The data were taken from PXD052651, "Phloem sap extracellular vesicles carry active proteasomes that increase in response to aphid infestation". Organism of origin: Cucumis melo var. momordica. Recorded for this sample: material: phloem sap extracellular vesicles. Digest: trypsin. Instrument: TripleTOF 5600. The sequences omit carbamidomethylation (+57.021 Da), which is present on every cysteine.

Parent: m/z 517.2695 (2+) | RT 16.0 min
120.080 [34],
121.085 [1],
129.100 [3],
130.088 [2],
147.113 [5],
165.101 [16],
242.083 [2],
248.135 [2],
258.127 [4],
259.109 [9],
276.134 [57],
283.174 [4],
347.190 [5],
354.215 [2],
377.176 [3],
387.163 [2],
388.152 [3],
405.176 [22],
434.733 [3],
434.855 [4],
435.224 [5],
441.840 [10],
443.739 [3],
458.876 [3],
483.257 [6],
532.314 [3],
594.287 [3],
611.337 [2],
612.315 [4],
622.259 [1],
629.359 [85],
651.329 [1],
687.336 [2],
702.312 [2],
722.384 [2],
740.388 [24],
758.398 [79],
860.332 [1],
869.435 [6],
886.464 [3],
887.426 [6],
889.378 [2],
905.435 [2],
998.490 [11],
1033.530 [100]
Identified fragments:
147.113 y1 +K
347.190 y3 +AE
532.314 y5 +GK
629.359 y6 +P
886.464 y8 +QE
443.739 y8^2
276.134 b2 +FQ
405.176 b3 +E
687.336 b6 +PGK
758.398 b7 +A
887.426 b8 +E
130.088 y1-NH3
740.388 y7-H2O
869.435 y8-NH3
434.733 y8-H2O^2
435.224 y8-NH3^2
258.127 b2-H2O
259.109 b2-NH3
387.163 b3-H2O
388.152 b3-NH3
248.135 a2
377.176 a3
1033.530 p
354.215 internal-PGKA
483.257 internal-PGKAE
120.080 immonium F
Candidate sequences:
#1 FQEPGKAEK [0.99]
PTMs: none; Precursor mass error: +0.4 ppm; Explained intensity: 87%; Bond coverage: 7 of 8; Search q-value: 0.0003